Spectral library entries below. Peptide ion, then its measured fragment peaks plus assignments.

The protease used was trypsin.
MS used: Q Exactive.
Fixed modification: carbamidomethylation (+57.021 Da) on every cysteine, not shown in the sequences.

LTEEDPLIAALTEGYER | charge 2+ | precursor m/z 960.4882
-----
199.181: 10000
227.176: 9937
1332.713: 9282 y12+
1009.491: 6890 y9+
227.104: 4529
328.151: 3430
938.453: 3354 y8+
999.556: 3354
199.109: 3342
211.145: 2927
873.504: 2517
310.140: 2433
197.130: 2410 b2-H2O+
175.119: 2285 y1+
524.250: 2061 y4+
120.081: 2035
183.150: 2035
231.098: 2017
136.076: 1984 imm. Y
129.103: 1902
1355.711: 1882
1199.652: 1827
1334.698: 1774
754.338: 1671 y6+
1036.559: 1648
326.172: 1576 b3-H2O+
213.087: 1508
515.356: 1499
867.420: 1476 y7+
399.189: 1460
1122.561: 1428 y10+
1183.631: 1420
147.113: 1415
169.134: 1359
444.319: 1130
518.261: 1127
241.083: 1125
324.230: 1082 int. PLI
260.197: 1057
643.408: 1038
-----
Posterior probability: 99%